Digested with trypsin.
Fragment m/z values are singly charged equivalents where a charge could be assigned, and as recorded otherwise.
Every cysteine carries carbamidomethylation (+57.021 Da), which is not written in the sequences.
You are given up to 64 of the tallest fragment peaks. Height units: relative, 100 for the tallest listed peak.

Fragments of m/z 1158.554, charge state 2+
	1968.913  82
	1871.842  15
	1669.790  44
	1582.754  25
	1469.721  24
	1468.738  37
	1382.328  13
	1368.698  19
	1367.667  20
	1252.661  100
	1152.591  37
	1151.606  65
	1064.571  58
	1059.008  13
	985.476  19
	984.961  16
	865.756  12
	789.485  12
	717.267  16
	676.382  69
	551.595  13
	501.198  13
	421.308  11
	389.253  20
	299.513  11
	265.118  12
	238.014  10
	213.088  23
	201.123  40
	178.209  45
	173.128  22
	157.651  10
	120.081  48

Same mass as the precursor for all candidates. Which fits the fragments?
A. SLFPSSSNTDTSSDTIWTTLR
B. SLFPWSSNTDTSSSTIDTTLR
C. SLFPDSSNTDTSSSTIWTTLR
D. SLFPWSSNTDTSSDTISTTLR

Answer: C (SLFPDSSNTDTSSSTIWTTLR). b and y ions matched in the spectrum: 6 for A, 5 for B, 13 for C and 5 for D.

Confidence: very strong
Interpreted peaks:
m/z 120.081: imm F
m/z 173.128: a2
m/z 201.123: b2
m/z 213.088: internal PD
m/z 389.253: y3
m/z 676.382: y5
m/z 984.961: y18++
m/z 1064.571: y9
m/z 1151.606: y10
m/z 1252.661: y11
m/z 1367.667: y12
m/z 1468.738: y13
m/z 1582.754: y14
m/z 1669.790: y15
m/z 1871.842: y17
m/z 1968.913: y18